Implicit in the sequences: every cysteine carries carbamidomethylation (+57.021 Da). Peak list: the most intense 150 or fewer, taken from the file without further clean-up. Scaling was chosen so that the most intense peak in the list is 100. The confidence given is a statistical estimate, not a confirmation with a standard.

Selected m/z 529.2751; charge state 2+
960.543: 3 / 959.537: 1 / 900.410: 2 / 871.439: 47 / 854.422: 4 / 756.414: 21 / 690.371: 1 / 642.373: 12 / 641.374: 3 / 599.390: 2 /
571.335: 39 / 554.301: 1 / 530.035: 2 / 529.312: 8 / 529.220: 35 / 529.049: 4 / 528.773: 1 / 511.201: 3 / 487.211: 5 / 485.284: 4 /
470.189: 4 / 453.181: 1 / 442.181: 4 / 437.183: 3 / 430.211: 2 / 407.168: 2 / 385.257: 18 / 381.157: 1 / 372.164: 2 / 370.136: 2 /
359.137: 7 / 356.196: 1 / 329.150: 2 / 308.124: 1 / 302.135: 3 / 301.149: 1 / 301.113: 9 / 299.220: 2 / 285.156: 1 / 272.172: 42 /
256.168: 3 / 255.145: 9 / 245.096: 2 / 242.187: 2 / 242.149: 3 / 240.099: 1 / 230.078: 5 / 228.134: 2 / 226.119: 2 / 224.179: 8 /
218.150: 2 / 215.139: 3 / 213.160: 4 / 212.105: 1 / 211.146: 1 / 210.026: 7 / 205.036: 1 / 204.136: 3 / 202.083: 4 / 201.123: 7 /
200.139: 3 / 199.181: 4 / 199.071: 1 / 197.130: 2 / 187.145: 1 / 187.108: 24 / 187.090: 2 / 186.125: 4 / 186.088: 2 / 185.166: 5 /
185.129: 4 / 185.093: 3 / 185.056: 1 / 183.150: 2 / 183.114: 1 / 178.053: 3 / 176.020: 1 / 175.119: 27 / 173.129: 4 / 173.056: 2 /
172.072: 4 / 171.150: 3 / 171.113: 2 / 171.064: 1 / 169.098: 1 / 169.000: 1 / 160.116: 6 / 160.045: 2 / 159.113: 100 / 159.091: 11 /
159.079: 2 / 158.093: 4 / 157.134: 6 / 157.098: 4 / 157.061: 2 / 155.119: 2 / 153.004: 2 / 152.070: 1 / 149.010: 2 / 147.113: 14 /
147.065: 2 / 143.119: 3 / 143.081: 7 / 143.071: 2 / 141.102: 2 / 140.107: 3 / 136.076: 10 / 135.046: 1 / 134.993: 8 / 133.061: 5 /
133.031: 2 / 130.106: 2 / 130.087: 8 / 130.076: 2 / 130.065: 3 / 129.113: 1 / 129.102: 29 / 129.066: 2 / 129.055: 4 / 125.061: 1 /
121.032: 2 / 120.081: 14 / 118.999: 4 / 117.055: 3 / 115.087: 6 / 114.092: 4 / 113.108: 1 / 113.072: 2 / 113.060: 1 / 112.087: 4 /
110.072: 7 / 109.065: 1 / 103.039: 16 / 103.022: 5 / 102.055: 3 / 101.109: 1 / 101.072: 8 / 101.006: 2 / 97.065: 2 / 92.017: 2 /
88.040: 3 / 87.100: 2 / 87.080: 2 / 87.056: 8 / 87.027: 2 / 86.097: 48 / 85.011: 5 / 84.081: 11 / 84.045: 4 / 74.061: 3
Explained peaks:
- 175.119: y1
- 272.172: y2
- 385.257: y3
- 571.335: y4
- 642.373: y5
- 756.414: y6
- 871.439: y7
- 187.108: b2
- 302.135: b3
- 487.211: b5
- 158.093: y1-NH3
- 255.145: y2-NH3
- 854.422: y7-NH3
- 169.098: b2-H2O
- 470.189: b5-NH3
- 159.113: a2
- 183.150: int. IP-CO
- 186.088: int. NA
- 202.083: int. DN-CO
- 211.146: int. IP
- 230.078: int. DN
- 301.113: int. DNA
- 372.164: int. NAW
- 86.097: imm(L/I)
- 87.056: imm(N)
- 88.040: imm(D)
- 112.087: imm(R-NH3)
- 129.113: imm(R)
- 159.091: imm(W)
- 160.116: a2+i
What it could be:
1. SVDNAWIPR - 90%
2. SVDNAWLPR - 10%
The sequence fits with Ile and with Leu.
Formula: C47H72N14O14
Monoisotopic mass: 1056.5352 Da
Backbone bonds with an ion: 7 of 8
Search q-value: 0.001
Measured neutral mass: 1056.536 Da

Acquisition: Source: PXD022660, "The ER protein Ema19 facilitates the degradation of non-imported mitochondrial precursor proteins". Species listed for the study: Chlamydomonas reinhardtii and Saccharomyces cerevisiae. The sample: material: cell lysate; medium: full medium with 2% glucose; extract: GFP-Trap co-immunoprecipitation, on-bead tryptic digest. Proteins were cut into peptides with trypsin. The instrument was Q Exactive HF. Fragment peaks have been charge-reduced to 1+ wherever their charge could be determined.